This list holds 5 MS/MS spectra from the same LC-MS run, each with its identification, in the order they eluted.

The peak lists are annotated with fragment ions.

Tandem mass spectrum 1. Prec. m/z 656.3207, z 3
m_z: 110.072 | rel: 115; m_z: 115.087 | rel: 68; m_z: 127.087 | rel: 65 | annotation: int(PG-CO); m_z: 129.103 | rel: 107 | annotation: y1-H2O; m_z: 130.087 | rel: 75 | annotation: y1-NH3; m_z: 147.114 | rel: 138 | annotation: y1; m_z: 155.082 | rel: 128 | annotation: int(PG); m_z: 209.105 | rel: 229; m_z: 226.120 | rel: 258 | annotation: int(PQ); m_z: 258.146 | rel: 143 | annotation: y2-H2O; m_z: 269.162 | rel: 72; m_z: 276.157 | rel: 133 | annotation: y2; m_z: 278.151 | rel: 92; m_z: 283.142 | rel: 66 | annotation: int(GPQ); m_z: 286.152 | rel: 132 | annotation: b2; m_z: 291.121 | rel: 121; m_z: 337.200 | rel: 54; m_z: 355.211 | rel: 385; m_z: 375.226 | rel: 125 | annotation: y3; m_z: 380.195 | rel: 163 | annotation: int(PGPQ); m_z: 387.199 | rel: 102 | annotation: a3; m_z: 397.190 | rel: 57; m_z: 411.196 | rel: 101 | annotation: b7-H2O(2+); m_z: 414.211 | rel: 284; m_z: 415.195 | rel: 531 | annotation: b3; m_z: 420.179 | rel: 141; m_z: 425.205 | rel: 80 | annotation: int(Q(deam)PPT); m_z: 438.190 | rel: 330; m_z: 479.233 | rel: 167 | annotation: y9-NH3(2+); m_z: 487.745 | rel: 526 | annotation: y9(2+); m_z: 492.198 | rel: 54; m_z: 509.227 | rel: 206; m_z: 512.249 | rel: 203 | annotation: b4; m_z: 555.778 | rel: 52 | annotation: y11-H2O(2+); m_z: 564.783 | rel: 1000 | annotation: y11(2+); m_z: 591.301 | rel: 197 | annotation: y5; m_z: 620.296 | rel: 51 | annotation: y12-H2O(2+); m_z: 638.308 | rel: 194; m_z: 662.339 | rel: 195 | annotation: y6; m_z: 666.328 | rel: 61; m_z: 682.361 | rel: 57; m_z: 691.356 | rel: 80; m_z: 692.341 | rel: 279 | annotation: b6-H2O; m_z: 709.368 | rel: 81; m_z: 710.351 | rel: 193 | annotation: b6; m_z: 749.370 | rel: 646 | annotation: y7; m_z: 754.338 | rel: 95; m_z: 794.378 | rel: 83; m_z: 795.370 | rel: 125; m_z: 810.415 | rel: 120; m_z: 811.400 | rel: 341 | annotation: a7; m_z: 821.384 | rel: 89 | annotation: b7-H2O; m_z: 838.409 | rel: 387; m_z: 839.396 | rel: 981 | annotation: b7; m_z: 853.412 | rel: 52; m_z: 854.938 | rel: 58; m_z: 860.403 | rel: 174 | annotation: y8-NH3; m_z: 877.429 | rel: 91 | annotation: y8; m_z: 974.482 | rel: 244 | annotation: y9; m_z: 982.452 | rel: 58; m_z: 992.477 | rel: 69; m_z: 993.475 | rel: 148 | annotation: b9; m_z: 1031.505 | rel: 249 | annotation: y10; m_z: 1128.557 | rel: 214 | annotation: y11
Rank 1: REQ(deam)PPTEPGPQSASEVEK 98%
Modifications: deamidation on Q3; Protein: Opioid growth factor receptor (OGFR, Q9NZT2); Order not fixed by the main ion series: R1-E2, P5-T6, S14-E15

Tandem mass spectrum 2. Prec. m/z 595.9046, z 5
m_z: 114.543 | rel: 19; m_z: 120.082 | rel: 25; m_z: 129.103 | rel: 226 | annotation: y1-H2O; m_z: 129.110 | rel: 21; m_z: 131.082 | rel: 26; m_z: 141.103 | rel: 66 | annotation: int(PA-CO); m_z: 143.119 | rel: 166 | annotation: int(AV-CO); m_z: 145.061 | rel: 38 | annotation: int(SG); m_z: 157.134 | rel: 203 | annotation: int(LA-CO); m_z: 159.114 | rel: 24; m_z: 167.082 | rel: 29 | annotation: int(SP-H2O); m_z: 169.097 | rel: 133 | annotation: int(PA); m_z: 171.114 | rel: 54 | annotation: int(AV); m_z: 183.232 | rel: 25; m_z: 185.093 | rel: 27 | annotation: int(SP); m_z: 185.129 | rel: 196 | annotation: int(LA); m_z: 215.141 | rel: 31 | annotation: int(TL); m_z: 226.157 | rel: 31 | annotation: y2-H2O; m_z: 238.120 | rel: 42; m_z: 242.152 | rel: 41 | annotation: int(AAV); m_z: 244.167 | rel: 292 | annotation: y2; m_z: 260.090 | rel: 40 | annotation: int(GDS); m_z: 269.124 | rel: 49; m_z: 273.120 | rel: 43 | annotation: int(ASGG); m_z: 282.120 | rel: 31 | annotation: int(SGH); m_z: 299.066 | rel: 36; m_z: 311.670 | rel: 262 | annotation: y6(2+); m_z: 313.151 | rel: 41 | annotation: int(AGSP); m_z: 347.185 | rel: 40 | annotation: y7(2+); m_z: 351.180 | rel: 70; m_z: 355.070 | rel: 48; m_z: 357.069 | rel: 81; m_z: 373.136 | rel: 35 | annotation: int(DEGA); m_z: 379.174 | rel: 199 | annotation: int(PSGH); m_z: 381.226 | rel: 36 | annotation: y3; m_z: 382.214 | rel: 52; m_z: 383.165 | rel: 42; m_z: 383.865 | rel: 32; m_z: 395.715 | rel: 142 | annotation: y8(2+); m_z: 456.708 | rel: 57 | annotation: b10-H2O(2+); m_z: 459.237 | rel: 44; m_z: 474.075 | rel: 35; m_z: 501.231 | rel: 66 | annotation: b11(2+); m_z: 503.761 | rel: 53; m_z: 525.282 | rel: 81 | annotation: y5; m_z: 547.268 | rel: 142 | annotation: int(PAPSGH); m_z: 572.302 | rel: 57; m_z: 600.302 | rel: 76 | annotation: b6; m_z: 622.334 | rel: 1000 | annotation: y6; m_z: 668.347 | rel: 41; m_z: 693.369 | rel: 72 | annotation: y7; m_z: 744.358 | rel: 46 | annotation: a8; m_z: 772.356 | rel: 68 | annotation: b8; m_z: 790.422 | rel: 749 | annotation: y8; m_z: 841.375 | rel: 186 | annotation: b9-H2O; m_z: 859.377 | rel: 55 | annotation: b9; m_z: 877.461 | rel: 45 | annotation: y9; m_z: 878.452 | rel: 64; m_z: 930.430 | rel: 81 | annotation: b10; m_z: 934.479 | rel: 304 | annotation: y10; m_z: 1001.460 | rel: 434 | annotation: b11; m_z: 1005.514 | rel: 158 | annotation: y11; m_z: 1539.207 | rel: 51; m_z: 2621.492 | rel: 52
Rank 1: KVDEGAGDSAAVASGGAQTLALAGSPAPSGHPK isolated at M+1 90%
Modifications: none; Protein: Opioid growth factor receptor (OGFR, Q9NZT2); Order not fixed by the main ion series: K1-A6, G7-D8, V12-L22, S29-G30, P32-K33

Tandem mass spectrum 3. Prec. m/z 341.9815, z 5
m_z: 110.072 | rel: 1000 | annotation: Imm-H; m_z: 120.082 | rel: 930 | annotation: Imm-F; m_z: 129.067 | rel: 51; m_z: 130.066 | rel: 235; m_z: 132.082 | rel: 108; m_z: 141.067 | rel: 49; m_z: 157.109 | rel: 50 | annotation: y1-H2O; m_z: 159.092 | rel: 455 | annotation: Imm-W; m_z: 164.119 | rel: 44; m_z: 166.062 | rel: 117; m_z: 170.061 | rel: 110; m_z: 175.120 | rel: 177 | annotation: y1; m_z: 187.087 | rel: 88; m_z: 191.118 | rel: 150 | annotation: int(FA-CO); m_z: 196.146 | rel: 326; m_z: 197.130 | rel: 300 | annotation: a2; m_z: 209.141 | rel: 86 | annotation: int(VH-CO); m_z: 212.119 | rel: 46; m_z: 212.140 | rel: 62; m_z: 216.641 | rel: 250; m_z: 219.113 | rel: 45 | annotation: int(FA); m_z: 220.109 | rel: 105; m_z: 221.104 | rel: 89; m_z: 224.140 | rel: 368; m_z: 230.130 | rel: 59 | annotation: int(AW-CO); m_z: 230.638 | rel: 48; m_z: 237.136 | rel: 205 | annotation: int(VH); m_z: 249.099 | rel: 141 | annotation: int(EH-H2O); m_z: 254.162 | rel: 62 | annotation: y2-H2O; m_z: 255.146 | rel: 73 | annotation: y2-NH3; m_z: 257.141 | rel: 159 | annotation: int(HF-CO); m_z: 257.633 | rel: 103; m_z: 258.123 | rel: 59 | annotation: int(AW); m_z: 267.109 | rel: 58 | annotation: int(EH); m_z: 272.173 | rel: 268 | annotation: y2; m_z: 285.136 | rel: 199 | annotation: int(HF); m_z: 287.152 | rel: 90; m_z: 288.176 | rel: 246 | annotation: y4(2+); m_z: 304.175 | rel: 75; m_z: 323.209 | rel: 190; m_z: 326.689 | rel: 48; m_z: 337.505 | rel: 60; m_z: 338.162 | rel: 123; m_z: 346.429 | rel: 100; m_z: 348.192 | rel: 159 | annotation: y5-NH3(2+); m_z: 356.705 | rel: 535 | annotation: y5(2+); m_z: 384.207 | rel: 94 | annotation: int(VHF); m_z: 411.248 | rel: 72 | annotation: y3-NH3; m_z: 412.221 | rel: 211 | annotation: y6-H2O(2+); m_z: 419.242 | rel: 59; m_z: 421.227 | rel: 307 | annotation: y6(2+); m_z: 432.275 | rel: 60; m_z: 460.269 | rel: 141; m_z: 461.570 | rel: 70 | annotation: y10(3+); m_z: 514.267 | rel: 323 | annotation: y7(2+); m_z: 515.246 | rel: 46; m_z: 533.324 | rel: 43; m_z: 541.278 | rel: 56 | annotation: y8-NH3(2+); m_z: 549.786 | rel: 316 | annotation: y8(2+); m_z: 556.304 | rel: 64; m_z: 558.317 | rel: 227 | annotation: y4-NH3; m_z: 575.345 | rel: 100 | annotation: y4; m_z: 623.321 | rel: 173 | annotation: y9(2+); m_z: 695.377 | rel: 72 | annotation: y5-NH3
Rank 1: (pyro)-QLVHFAWEHFRPR 99%
Modifications: cyclisation to pyroglutamate on the N-terminus; Protein: Opioid growth factor receptor (OGFR, Q9NZT2); Order not fixed by the main ion series: Q1-V3, F10-R11

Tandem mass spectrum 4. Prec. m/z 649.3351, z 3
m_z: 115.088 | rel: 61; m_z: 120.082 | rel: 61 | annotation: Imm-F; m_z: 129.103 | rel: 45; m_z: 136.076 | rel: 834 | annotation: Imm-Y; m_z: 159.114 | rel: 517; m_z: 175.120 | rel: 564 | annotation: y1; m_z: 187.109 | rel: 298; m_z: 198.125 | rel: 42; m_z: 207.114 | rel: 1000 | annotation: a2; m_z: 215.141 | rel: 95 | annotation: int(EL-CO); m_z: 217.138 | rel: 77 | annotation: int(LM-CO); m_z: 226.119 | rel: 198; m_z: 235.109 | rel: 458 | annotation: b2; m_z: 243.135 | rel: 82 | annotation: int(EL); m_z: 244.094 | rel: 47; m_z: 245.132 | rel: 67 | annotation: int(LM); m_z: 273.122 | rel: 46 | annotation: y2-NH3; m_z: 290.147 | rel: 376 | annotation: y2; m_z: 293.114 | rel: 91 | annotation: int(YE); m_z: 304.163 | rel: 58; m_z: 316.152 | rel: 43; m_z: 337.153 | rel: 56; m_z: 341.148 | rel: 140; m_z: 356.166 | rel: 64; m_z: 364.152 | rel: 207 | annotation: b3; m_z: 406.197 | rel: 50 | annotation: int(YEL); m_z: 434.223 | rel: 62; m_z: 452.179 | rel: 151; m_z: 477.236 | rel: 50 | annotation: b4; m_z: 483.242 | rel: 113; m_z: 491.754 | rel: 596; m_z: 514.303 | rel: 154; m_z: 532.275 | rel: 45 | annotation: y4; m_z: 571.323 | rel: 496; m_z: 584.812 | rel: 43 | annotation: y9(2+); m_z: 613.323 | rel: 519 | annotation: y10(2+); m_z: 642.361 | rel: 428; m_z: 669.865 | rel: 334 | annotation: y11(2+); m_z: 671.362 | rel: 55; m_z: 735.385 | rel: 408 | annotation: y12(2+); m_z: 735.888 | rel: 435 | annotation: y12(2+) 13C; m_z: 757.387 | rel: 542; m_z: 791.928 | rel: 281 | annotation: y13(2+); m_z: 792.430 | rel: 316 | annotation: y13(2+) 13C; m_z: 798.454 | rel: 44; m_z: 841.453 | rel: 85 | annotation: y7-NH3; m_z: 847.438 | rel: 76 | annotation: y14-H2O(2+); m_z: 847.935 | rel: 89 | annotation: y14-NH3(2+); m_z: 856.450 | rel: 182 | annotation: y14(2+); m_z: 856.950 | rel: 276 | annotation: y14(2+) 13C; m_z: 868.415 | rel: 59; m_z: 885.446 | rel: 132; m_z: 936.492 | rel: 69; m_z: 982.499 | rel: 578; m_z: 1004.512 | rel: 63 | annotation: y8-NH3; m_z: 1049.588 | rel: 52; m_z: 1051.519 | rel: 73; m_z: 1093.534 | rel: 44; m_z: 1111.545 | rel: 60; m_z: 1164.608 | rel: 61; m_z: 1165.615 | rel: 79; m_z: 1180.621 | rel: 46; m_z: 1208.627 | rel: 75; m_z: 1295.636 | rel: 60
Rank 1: AYELMLGFYGIRLEDR 99%
Modifications: none; Protein: Opioid growth factor receptor (OGFR, Q9NZT2); Order not fixed by the main ion series: A1-Y2, F8-R12, L13-E14

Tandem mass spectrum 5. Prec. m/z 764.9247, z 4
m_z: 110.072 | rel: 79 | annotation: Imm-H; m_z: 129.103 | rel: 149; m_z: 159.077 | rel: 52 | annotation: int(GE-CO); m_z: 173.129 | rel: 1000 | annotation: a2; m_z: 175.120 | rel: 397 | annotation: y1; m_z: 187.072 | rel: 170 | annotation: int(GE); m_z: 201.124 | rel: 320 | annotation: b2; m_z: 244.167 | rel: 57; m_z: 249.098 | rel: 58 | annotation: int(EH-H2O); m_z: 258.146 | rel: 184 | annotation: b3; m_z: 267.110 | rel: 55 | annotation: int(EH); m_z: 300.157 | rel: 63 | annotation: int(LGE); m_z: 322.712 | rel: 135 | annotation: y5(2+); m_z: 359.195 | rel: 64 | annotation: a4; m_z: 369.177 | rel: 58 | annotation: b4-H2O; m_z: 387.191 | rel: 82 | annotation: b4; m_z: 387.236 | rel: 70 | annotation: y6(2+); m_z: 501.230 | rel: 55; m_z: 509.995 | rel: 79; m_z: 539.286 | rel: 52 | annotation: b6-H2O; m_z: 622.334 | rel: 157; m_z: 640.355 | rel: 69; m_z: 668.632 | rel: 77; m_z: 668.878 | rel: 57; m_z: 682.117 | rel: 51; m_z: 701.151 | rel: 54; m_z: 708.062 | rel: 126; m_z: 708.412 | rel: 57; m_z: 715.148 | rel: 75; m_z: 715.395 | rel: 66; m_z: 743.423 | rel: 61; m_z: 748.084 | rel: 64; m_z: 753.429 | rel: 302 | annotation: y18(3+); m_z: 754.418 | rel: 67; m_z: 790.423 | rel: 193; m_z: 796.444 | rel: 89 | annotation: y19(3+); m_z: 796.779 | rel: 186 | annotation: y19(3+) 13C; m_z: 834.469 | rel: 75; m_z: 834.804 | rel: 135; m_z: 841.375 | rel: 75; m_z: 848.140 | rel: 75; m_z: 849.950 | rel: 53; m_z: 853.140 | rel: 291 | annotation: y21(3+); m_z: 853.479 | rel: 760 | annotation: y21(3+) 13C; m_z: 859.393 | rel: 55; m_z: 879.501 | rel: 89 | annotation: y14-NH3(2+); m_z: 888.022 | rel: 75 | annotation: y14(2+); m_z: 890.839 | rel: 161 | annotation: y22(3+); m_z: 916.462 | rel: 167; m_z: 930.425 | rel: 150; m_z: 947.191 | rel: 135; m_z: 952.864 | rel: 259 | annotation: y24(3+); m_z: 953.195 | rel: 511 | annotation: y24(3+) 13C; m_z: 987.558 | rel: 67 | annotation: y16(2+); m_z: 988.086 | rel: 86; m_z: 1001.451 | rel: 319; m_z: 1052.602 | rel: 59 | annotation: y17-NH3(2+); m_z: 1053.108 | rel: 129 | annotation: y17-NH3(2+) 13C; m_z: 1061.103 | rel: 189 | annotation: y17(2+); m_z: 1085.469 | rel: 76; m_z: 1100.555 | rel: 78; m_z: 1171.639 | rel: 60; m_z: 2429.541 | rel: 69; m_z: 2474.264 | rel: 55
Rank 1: SLGELGLEHFQAPLVRFFLEETLVRR 90%
Modifications: none; Protein: Opioid growth factor receptor (OGFR, Q9NZT2); Order not fixed by the main ion series: S1-L2, G6-L7, Q11-A12, P13-E20, T22-R25

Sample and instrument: Sample source (organism): Homo sapiens. The protease here was trypsin. Dissociation method: HCD.